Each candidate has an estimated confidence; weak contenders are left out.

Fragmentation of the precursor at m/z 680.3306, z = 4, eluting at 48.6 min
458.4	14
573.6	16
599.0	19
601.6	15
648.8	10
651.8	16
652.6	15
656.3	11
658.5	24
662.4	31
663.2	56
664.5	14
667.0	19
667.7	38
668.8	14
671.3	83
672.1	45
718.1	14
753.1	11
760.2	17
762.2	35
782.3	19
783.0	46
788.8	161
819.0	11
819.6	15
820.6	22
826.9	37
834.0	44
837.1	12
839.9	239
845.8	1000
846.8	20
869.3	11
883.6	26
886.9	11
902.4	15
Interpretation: ALGNPDHEFTNYGTGNKDTLDTIPK
Posterior probability: 0.99
Modified residues: none | Theoretical neutral mass: 2717.2933 Da | Explained intensity: 58% | Backbone bonds with an ion: 3 of 24 | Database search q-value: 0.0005
Marked peaks:
458.4	14 <?>
573.6	16 <?>
599.0	19 <?>
601.6	15 <?>
648.8	10 <?>
651.8	16 <?>
652.6	15 <?>
656.3	11 <?>
658.5	24 <?>
662.4	31 <?>
663.2	56 <?>
664.5	14 <?>
667.0	19 <?>
667.7	38 <?>
668.8	14 <?>
671.3	83 <b12-H2O^2 or y13-H2O^2>
672.1	45 <?>
718.1	14 <?>
753.1	11 <?>
760.2	17 <?>
762.2	35 <y14^2>
782.3	19 <?>
783.0	46 <?>
788.8	161 <y21^3>
819.0	11 <?>
819.6	15 <?>
820.6	22 <?>
826.9	37 <?>
834.0	44 <?>
837.1	12 <?>
839.9	239 <?>
845.8	1000 <y23^3>
846.8	20 <?>
869.3	11 <?>
883.6	26 <?>
886.9	11 <?>
902.4	15 <?>

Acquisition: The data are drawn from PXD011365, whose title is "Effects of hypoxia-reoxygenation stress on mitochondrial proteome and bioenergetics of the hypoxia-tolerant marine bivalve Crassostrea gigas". Derived from Magallana gigas. The sample: material: gill mitochondria. Proteolytic enzyme: trypsin. Peptides were fragmented with CID. Fragment masses are of low resolution, good to about 0.5 m/z.